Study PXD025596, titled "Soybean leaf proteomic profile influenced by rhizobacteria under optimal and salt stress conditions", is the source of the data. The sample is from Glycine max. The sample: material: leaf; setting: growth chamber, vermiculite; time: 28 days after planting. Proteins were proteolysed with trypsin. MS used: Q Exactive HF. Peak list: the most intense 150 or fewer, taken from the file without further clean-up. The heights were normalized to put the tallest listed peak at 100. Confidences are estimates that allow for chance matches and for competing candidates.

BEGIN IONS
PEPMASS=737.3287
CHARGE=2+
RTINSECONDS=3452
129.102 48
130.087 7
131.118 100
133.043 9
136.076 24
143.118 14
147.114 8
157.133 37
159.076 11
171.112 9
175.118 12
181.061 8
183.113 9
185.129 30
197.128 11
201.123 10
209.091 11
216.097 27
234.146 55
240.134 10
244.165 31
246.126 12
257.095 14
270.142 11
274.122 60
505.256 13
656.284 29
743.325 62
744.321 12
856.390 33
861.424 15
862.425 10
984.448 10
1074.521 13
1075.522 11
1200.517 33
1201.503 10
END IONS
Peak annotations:
| m/z | ion |
|---|---|
| 147.11 | y1 |
| 234.15 | y2 |
| 656.28 | y6 |
| 743.33 | y7 |
| 856.39 | y8 |
| 984.45 | y9 |
| 1200.52 | y11 |
| 274.12 | b2 |
| 129.10 | y1-H2O |
| 130.09 | y1-NH3 |
| 246.13 | a2 |
| 183.11 | internal-LS-H2O |
| 201.12 | internal-LS |
| 133.04 | imm C(cam) |
| 136.08 | imm Y |
Candidates:
1. LC(cam)SEQLSGSYDSK 99%
Modified residues: carbamidomethylation on C2; Formula: C60H96N16O25S; Calculated mass: 1472.6453 Da; Precursor mass error: -1.7 ppm; Share of listed intensity explained: 49%; Cleavages seen: 7 of 12; Measured neutral mass: 1472.643 Da; Order not shown by the fragments: L1-C2, S3-E4, G8-D11